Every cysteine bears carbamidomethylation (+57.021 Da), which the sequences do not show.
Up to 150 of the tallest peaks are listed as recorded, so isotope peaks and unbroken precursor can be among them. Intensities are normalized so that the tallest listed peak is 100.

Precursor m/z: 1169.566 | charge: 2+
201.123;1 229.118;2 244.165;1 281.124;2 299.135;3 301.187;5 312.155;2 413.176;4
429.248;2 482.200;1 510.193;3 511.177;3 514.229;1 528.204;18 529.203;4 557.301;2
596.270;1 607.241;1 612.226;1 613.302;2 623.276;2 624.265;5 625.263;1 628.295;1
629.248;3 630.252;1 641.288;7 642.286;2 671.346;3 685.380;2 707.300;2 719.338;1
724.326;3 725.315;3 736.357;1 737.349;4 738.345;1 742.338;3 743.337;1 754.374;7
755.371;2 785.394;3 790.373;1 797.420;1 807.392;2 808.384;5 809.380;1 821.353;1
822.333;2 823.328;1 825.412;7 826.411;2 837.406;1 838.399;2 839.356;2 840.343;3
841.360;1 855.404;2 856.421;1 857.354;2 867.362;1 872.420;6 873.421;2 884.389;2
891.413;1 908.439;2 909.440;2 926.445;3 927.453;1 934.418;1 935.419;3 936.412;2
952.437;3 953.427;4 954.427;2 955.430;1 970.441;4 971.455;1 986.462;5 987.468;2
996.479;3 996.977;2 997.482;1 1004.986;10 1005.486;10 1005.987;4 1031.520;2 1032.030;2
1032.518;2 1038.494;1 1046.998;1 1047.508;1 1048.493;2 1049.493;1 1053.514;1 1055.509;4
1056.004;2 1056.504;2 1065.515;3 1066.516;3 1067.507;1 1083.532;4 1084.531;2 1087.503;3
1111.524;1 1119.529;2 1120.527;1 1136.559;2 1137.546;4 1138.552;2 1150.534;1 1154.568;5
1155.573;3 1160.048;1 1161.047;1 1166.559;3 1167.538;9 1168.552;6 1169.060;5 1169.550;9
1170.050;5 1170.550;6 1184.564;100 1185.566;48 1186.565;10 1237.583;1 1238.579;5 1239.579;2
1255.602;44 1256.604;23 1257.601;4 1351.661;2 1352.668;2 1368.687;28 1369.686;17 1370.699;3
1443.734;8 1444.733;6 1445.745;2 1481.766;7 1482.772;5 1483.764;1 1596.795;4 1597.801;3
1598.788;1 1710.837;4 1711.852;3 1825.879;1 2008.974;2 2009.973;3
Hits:
* EVTPSNNDILAPTNSNNQQGPK	0.99
Chemical formula: C96H156N30O38
Intensity explained: 76%
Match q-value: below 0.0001
Protein match: Agenet-like domain-containing protein (100121281, A0A7M7HC41)
Residues: 593-614
Neutral mass: 2337.117 Da
Order taken from the database: E1-V2, P4-N6, P21-K22
Peak labels:
201.123 a2
229.118 b2
244.165 y2
281.124 internal-PSN-18
299.135 internal-PSN
301.187 y3
312.155 b3-18
413.176 internal-PSNN
429.248 y4
528.204 internal-PSNND
529.203 internal-PSNND isotope
557.301 y5
628.295 b6
641.288 internal-PSNNDI
642.286 internal-PSNNDI isotope
671.346 y6
724.326 b7-18
725.315 b7-17
742.338 b7
743.337 b7 isotope
785.394 y7
839.356 b8-18
840.343 b8-17
857.354 b8
872.420 y8
873.421 y8 isotope
952.437 b9-18
953.427 b9-17
954.427 b9-17 isotope
955.430 b9-17 2nd isotope
970.441 b9
986.462 y9
987.468 y9 isotope
996.479 y19-17^2
996.977 y19-17^2 isotope
997.482 y19-17^2 2nd isotope
1004.986 y19^2
1005.486 y19^2 isotope
1005.987 y19^2 2nd isotope
1046.998 y20-17^2
1047.508 y20-17^2 isotope
1055.509 y20^2
1056.004 y20^2 isotope
1056.504 y20^2 2nd isotope
1065.515 b10-18
1066.516 b10-18 isotope
1083.532 b10
1084.531 b10 isotope
1087.503 y10
1136.559 b11-18
1137.546 b11-17
1138.552 b11-17 isotope
1154.568 b11
1155.573 b11 isotope
1161.047 precursor-17^2
1166.559 y11-18
1167.538 y11-17
1184.564 y11
1185.566 y11 isotope
1186.565 y11 2nd isotope
1237.583 y12-18
1238.579 y12-17
1239.579 y12-17 isotope
1255.602 y12
1256.604 y12 isotope
1257.601 y12 2nd isotope
1351.661 y13-17
1352.668 y13-17 isotope
1368.687 y13
1369.686 y13 isotope
1370.699 y13 2nd isotope
1481.766 y14
1482.772 y14 isotope
1483.764 y14 2nd isotope
1596.795 y15
1597.801 y15 isotope
1710.837 y16
1711.852 y16 isotope
2008.974 y19
2009.973 y19 isotope

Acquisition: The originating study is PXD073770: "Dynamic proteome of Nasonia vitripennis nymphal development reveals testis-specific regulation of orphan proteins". The sample was prepared from Nasonia vitripennis. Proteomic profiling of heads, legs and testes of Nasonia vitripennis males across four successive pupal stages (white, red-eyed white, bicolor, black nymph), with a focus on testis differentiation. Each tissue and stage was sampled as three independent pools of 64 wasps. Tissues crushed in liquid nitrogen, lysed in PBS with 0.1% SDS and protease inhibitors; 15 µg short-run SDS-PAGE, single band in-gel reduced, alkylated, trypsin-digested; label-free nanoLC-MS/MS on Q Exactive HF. Enzyme used for proteolysis: trypsin. Instrument = Q Exactive HF.